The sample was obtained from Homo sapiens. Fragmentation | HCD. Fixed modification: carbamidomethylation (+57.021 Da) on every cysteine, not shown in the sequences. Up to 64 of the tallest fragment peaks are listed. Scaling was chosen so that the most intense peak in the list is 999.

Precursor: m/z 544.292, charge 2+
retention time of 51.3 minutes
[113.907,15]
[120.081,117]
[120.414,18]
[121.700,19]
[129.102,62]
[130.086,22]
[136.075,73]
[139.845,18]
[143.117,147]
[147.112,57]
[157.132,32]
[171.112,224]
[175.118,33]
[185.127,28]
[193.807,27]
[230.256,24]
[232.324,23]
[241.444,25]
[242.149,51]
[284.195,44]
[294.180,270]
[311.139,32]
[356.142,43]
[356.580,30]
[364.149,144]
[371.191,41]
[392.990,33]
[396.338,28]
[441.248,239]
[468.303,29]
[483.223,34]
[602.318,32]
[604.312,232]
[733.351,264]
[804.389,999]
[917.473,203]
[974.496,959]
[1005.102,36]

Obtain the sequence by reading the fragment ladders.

The neutral mass is 1086.569 Da for the 2+ precursor at m/z 544.292.

y ions in order from the C-terminus, measured from water plus a proton (19.018):
y1 147.112: +128.094 = K
y2 294.180: +147.068 = F
y3 441.248: +147.068 = F
y4 604.312: +163.064 = Y
y5 733.351: +129.039 = E
y6 804.389: +71.038 = A
y7 917.473: +113.084 = L/I
y8 974.496: +57.023 = G
MH+ minus the last y ion: 113.08 = L/I

Stepping through the b ions from the N-terminus, beginning from a proton (1.007):
b2 171.112: +170.105 = perhaps A + V, or G + L/I (order unknown)
b3 284.195: +113.083 = L/I

Match = IGIAEYFFK, mass (calc.) = 1086.575 Da. The masses do not tell L from I, so that choice is not read from the ladders.

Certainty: near certain
Fragment assignments: 120.081 = immonium F | 129.102 = y1-H2O | 130.086 = y1-NH3 | 136.075 = immonium Y | 143.117 = a2 | 147.112 = y1 | 157.132 = int. IA-CO | 171.112 = b2 | 185.127 = int. IA | 242.149 = int. GIA | 284.195 = b3 | 294.180 = y2 | 311.139 = int. YF | 364.149 = int. AEY | 371.191 = int. GIAE | 441.248 = y3 | 604.312 = y4 | 733.351 = y5 | 804.389 = y6 | 917.473 = y7 | 974.496 = y8